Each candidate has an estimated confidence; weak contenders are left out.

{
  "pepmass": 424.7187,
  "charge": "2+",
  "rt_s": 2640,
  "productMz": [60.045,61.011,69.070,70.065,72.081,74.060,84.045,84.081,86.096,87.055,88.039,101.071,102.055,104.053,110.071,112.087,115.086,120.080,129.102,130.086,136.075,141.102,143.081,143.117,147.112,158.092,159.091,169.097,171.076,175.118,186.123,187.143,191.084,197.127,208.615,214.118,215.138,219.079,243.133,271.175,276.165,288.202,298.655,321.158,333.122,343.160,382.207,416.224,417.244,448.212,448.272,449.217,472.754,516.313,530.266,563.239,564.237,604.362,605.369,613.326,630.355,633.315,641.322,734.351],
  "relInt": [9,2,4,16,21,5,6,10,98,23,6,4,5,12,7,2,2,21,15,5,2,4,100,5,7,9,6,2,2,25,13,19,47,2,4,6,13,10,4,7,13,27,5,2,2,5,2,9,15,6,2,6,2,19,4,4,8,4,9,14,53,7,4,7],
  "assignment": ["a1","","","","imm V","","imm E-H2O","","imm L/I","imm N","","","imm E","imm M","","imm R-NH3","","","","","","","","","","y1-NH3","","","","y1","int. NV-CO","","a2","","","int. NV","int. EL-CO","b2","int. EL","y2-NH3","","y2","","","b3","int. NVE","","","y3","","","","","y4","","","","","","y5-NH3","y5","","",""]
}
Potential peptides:
  SMNVELR (99%)
Mods: none
Calculated mass: 847.4222 Da
Precursor mass error: +0.8 ppm
Explained intensity: 56%
Bonds covered: 5 of 6
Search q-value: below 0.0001
Species: Mytilus edulis

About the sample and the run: organism=Mytilus edulis. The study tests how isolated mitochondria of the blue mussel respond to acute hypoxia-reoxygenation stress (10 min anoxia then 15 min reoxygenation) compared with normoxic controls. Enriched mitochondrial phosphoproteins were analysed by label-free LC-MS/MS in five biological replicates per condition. The enzyme used for digestion was trypsin. Acquisition was done on Q Exactive.